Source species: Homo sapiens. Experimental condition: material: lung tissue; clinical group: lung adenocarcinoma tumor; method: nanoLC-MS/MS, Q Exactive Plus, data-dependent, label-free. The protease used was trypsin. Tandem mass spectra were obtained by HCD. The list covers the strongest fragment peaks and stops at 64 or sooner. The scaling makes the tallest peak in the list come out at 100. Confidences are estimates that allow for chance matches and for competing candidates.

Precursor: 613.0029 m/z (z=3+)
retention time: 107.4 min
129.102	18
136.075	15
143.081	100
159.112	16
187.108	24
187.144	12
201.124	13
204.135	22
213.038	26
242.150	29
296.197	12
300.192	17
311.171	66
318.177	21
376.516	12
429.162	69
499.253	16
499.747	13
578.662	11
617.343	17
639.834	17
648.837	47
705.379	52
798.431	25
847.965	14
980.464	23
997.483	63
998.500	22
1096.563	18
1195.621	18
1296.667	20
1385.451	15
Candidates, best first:
- [Carbamyl]-VVSVLTVVHQDWLNGK - 0.99
Modifications: carbamylation on the N-terminus
Elemental formula: C83H133N23O24
Mass error: -1.4 ppm
Bond coverage: 10 of 15
Measured neutral mass: 1835.987 Da
Residues the ladder does not order: S3-V4, H9-D11, W12-L13, G15-K16
Interpreted peaks:
143.081 → b1
311.171 → b3-H2O
997.483 → y8
705.379 → y12 2+
648.837 → y11 2+
242.150 → b2
798.431 → y14 2+
187.108 → y2-NH3
980.464 → y8-NH3
204.135 → y2
318.177 → y3
1296.667 → y11
1195.621 → y10
129.102 → y1-H2O
1096.563 → y9
300.192 → SVL internal
639.834 → y11-H2O 2+
617.343 → y5
847.965 → y15 2+
201.124 → TV internal